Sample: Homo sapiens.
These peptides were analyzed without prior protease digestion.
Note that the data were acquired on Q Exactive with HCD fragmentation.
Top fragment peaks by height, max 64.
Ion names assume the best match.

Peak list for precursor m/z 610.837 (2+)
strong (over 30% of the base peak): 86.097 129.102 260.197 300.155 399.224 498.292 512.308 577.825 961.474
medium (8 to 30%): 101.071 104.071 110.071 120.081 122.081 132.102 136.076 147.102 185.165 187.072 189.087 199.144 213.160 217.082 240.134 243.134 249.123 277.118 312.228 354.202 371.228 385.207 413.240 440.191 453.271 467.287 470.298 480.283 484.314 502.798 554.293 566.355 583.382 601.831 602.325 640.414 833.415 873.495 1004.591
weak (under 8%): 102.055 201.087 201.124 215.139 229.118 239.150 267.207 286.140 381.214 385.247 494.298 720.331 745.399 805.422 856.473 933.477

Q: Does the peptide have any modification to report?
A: No modifications to list.

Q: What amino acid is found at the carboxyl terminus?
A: Leucine or isoleucine [L/I].

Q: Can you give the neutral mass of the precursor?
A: 1219.659 Da, i.e. (m/z − 1.00728) × 2.

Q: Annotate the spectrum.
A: y1 +L at 132.102, y2 +K at 260.197, y8 at 1004.591, y8++ at 502.798, b2 +SE at 217.082, b6 at 720.331, b7 +L at 833.415, b8 +Q at 961.474, y3-NH3 at 371.228, y4-NH3 at 484.314, a2 at 189.087, a7 at 805.422, a8 at 933.477, p-H2O++ at 601.831, p-NH3++ at 602.325, Imm-L/I at 86.097, Imm-Q at 101.071, Imm-E at 102.055, Imm-F at 120.081

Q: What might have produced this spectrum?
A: SEFERALQKL
How sure: very high